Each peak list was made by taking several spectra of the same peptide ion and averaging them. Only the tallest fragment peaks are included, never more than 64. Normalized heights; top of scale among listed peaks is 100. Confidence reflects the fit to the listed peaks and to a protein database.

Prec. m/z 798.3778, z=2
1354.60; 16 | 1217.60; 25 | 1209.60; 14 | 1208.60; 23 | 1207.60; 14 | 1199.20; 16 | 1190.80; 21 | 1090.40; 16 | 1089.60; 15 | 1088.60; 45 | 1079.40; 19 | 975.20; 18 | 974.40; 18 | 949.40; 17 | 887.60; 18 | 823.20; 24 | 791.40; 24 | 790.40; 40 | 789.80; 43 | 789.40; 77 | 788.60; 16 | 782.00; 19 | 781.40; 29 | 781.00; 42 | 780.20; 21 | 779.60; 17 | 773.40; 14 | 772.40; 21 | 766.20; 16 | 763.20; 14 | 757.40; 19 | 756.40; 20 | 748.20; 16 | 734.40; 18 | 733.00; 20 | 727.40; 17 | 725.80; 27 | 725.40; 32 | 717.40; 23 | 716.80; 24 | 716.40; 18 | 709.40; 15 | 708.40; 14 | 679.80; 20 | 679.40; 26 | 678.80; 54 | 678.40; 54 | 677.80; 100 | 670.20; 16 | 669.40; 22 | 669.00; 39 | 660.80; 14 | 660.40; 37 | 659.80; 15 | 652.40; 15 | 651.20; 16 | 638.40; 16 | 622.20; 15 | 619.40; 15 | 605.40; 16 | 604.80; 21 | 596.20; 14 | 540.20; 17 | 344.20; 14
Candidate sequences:
#1 LQHENSMHTELEK (high)
Elemental formula: C66H106N20O24S
Monoisotopic mass: 1594.7410 Da
Explained intensity: 31%
Bond coverage: 9 of 12
Residues the ladder does not order: L1-Q2, T9-E10, L11-E12
What each peak is: 677.80 -> y11^2 | 789.40 -> precursor-18^2 | 1088.60 -> y9 | 669.00 -> y11-18^2 | 725.40 -> b12^2 | 1217.60 -> y10 | 756.40 -> y6 | 974.40 -> y8 | 887.60 -> y7 | 1354.60 -> y11 | 605.40 -> b5-17 | 622.20 -> b5 | 709.40 -> b6 | 1089.60 -> y9+i | 619.40 -> y5 | 1207.60 -> b10

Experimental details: Organism: Danio rerio. Fragmentation type: CID. Fragment m/z values are accurate only to about 0.5.